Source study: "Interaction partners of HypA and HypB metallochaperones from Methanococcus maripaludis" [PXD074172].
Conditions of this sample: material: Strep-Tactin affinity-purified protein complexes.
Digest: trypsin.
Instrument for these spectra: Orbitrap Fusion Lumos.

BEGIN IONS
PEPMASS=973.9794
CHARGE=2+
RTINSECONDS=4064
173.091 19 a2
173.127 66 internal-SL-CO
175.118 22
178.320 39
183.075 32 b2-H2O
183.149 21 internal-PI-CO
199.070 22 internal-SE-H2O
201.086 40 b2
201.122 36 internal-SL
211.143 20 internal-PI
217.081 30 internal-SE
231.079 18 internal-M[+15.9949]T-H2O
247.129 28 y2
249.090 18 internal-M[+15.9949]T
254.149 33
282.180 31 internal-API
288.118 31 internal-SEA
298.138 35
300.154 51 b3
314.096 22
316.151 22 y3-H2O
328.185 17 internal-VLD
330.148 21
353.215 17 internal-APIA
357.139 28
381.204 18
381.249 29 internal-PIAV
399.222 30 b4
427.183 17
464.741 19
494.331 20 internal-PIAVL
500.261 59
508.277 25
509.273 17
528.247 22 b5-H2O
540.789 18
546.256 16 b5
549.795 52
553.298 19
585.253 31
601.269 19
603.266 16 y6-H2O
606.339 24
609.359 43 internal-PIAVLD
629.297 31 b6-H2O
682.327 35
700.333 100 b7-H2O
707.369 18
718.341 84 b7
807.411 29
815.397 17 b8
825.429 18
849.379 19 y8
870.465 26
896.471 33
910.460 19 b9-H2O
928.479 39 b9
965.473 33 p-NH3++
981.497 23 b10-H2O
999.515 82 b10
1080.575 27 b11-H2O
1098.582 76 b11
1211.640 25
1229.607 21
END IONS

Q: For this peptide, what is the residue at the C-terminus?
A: Aspartate, i.e. D.

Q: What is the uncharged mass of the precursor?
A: 1945.944 Da, the result of (m/z minus 1.00728) times 2.

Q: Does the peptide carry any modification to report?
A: Yes. Present: oxidation on M5.

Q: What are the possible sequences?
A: EAVVM[+15.9949]TAPIAVLDSEASLD (99%)

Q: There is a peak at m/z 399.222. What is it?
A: The annotation at m/z 399.222 is b4, which stands for the first 4 residues (EAVV), charge 1+.